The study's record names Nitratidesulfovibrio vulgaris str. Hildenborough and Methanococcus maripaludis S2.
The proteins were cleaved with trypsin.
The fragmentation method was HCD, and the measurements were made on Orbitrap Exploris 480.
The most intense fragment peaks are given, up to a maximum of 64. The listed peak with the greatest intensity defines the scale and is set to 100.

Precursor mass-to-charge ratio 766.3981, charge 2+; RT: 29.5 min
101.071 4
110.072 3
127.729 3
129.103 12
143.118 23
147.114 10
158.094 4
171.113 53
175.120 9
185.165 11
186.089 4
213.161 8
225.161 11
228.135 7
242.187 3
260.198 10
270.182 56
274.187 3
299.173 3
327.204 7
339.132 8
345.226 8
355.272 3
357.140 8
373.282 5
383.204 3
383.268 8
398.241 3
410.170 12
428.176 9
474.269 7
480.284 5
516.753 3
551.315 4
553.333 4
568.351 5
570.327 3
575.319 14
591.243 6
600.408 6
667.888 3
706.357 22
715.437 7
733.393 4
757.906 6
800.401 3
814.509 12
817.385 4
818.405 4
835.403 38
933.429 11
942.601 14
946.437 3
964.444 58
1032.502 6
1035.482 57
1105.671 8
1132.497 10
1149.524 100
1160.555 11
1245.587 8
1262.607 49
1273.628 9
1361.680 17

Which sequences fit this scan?
AVVLNAEEMTEAVR
Probability: 99%
Next best: nothing close

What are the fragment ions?
- 143.12: a2
- 158.09: y1-NH3
- 171.11: b2
- 175.12: y1
- 185.17: int. VL-CO
- 186.09: int. NA
- 213.16: int. VL
- 228.14: int. LN
- 242.19: a3
- 270.18: b3
- 274.19: y2
- 299.17: int. LNA
- 327.20: int. VLN
- 345.23: y3
- 355.27: a4
- 383.27: b4
- 398.24: int. VLNA
- 474.27: y4
- 480.28: b5-NH3
- 551.32: b6-NH3
- 568.35: b6
- 575.32: y5
- 706.36: y6
- 817.39: y7-H2O
- 835.40: y7
- 946.44: y8-H2O
- 964.44: y8
- 1035.48: y9
- 1132.50: y10-NH3
- 1149.52: y10
- 1245.59: y11-NH3
- 1262.61: y11
- 1361.68: y12